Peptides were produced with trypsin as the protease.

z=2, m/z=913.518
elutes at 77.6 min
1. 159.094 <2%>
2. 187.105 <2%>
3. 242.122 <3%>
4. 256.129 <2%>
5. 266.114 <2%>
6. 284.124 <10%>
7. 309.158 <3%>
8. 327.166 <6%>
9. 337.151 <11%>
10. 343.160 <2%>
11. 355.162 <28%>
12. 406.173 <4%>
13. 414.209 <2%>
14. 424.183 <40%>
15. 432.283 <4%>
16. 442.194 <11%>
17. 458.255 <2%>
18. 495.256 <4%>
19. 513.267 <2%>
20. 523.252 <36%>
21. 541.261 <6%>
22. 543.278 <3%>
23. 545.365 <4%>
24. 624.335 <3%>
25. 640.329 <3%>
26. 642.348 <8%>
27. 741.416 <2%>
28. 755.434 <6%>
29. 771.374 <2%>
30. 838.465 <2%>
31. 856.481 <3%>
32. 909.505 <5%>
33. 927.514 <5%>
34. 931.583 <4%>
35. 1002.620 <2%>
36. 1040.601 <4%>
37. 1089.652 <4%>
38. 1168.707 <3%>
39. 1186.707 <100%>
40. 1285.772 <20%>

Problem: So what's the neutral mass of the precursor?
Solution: A neutral mass of 1825.021 Da follows from (m/z − 1.00728) × 2.

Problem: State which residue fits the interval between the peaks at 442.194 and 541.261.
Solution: With a residue mass of 99.068, valine (V) matches the gap of 99.067.

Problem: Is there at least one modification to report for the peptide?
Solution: Yep: cyclisation to pyroglutamate on the N-terminus.

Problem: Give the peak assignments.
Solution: 256.129 a_3, 266.114 b_3-H2O, 284.124 b_3, 327.166 a_4, 337.151 b_4-H2O, 343.160 internal PSAS, 355.162 b_4, 424.183 b_5-H2O, 432.283 y_4, 442.194 b_5, 513.267 a_6, 523.252 b_6-H2O, 541.261 b_6, 543.278 internal PSASSL, 545.365 y_5, 640.329 b_7, 931.583 y_9, 1002.620 y_10, 1089.652 y_11, 1186.707 y_12, 1285.772 y_13

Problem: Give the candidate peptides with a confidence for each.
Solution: [-17.0265]-QATASVVPSASSLVITALK, very strong, 99%

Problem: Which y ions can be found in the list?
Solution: y4, y5, y9, y10, y11, y12 and y13.

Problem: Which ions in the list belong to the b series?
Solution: b3, b4, b5, b6 and b7.